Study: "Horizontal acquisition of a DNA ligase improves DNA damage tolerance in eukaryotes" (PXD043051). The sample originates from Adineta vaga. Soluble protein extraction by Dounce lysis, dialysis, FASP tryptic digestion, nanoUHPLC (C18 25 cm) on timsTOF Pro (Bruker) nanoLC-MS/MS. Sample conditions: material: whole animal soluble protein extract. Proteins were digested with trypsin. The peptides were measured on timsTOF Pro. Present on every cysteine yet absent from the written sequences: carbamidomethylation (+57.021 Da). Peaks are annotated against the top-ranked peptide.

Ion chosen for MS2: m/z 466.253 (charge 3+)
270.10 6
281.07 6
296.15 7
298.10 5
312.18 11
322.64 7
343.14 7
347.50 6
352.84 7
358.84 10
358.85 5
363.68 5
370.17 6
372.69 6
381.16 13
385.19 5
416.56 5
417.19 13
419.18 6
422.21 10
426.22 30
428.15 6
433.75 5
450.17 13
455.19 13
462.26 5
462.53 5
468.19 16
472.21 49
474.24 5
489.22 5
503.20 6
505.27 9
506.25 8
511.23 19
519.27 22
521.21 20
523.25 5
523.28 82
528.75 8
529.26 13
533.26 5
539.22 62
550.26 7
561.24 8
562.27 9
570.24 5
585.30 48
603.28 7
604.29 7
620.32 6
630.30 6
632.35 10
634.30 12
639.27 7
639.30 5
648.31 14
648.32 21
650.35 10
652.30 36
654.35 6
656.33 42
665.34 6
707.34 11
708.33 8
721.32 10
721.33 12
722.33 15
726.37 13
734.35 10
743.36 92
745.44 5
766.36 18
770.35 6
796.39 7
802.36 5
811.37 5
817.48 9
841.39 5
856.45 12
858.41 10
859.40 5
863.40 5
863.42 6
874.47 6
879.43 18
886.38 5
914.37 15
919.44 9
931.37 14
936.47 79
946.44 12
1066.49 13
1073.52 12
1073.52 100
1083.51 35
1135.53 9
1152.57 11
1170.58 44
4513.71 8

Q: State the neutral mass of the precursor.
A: 1395.737 Da [(m/z − 1.00728) × 3].

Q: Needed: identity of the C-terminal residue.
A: Arginine, R.

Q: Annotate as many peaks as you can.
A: 1073.52 y9, 523.28 y4, 936.47 y8, 1170.58 y10, 652.30 y5, 426.22 y3, 519.27 int(PHGLN), 766.36 y6, 879.43 y7, 648.31 int(PHGLNE), 455.19 int(NEPN), 634.30 y5-18, 1152.57 y10-18, 312.18 y2, 422.21 int(HGLN), 919.44 y8-17, 505.27 y4-18, 528.75 y9-17^2, 506.25 y4-17, 874.47 b8, 745.44 b7

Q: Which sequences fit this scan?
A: ILPHGLNEPNHR
Est. probability: 0.99
Not ruled out: none close

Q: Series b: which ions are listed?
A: b7 and b8.